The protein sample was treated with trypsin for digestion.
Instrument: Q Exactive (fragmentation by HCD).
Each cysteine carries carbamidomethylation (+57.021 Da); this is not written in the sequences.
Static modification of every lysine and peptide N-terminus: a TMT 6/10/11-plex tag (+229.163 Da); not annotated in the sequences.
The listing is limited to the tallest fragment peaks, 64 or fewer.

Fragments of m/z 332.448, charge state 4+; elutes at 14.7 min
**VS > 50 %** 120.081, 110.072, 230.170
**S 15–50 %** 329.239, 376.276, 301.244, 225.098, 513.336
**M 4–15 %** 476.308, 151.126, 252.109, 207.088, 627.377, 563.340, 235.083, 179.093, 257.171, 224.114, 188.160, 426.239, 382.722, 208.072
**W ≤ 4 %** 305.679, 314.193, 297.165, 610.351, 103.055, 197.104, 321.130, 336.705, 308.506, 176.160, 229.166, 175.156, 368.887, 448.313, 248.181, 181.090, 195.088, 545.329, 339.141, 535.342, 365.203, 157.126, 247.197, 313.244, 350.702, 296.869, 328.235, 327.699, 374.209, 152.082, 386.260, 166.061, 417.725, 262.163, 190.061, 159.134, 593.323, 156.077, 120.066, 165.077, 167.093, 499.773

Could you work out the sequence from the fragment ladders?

The precursor appears at m/z 332.448 with charge 4+; its neutral mass is 1325.763 Da.

y series, read from the C-terminus, beginning at water plus a proton (19.018):
y1 376.276: +357.258 = K(+229.16)
y2 513.336: +137.060 = H
y3 627.377: +114.041 = N
Taking the last y ion from MH+ leaves 699.39 = residues not identified by this step

b series from the N-terminal end, starting value H+ (1.007):
b1 329.239: +328.232 = V with the terminal +229.16
b2 476.308: +147.069 = F
b3 563.340: +87.032 = S

From b 563.340, y 627.377 and the neutral mass: 137.06 = H

Answer: the peptide is VFSHNHK, with calculated mass 1325.761 Da.

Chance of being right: 0.99
Peak labels:
ion	m/z
imm(H)	110.072
imm(F)	120.081
int SH-CO	197.104
int SH-H2O	207.088
int HN-CO	224.114
int SH	225.098
whole tag	230.170
int HN	252.109
y2²⁺	257.171
a1	301.244
y3-NH3²⁺	305.679
y3²⁺	314.193
int SHN-H2O	321.130
b1	329.239
int SHN	339.141
b4²⁺	350.702
y4-NH3²⁺	374.209
y1	376.276
y4²⁺	382.722
y5-NH3²⁺	417.725
y5²⁺	426.239
a2	448.313
b2	476.308
y6²⁺	499.773
y2	513.336
a3	535.342
b3-H2O	545.329
b3	563.340
y3-NH3	610.351
y3	627.377